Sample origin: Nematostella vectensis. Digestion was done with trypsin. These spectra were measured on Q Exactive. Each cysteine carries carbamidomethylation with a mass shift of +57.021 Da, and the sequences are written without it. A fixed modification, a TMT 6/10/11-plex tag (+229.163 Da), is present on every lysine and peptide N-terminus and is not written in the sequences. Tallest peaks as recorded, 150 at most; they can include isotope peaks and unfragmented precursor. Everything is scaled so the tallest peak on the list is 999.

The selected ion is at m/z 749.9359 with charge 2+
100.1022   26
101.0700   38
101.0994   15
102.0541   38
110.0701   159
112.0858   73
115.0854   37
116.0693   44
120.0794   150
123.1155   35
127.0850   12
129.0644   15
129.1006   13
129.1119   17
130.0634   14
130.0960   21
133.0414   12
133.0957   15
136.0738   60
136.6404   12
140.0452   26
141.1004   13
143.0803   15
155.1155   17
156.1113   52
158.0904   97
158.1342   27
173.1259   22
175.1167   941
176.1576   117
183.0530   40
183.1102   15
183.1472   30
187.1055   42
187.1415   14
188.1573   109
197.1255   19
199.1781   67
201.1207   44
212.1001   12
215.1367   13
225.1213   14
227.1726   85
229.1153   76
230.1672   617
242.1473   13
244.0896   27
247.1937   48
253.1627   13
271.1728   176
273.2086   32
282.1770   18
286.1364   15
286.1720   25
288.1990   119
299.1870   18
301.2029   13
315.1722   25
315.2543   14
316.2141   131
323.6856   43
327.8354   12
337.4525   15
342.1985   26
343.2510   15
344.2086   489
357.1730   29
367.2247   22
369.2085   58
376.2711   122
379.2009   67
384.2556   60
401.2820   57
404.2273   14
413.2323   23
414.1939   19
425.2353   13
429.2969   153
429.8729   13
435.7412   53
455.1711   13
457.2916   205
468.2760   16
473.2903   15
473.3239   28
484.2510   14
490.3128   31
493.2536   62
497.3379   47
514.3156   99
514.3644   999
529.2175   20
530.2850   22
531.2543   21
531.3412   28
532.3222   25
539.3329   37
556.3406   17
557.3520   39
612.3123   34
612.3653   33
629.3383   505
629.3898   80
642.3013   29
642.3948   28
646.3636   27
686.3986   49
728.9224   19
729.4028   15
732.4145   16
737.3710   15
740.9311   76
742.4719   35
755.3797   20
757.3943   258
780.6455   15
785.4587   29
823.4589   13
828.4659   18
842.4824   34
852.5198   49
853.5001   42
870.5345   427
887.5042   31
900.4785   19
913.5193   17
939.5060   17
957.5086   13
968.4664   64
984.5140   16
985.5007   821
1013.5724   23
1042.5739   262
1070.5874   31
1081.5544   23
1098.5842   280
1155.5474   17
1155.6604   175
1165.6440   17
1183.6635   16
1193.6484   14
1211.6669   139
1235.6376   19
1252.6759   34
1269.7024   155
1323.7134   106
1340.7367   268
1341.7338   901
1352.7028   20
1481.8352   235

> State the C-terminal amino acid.
Arginine, written R.

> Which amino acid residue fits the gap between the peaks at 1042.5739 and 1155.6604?
Delta = 113.0865; match: leucine or isoleucine (L/I) (residue mass 113.0841).

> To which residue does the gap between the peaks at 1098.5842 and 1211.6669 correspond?
The interval measures 113.0827 and matches leucine or isoleucine (L/I), residue mass 113.0841.

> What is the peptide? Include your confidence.
#1 NLGDQLDLLLR [confident]

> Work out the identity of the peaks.
imm(Q) at 101.0700, imm(R-NH3) at 112.0858, imm(R) at 129.1119, y1-NH3 at 158.0904, y1 at 175.1167, int. LL-CO at 199.1781, int. LD-CO at 201.1207, int. LL at 227.1726, int. LD at 229.1153, intact tag at 230.1672, int. QL at 242.1473, int. DQ at 244.0896, y2-NH3 at 271.1728, int. LGD at 286.1364, y2 at 288.1990, a1 at 316.2141, int. LDL at 342.1985, b1 at 344.2086, int. DQL at 357.1730, y3-NH3 at 384.2556, y3 at 401.2820, int. LGDQ at 414.1939, a2 at 429.2969, b2 at 457.2916, y4-NH3 at 497.3379, b3 at 514.3156, y4 at 514.3644, b4-NH3 at 612.3123, y5-NH3 at 612.3653, b4 at 629.3383, y5 at 629.3898, a5 at 729.4028, prec-H2O++ at 740.9311, y6 at 742.4719, b5 at 757.3943, y7-H2O at 852.5198, y7-NH3 at 853.5001, y7 at 870.5345, a7 at 957.5086, b7 at 985.5007, y9 at 1042.5739, a8 at 1070.5874, b8-NH3 at 1081.5544, b8 at 1098.5842, y10 at 1155.6604, b9-H2O at 1193.6484, b9 at 1211.6669

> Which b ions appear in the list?
b1, b2, b3, b4, b5, b7, b8 and b9.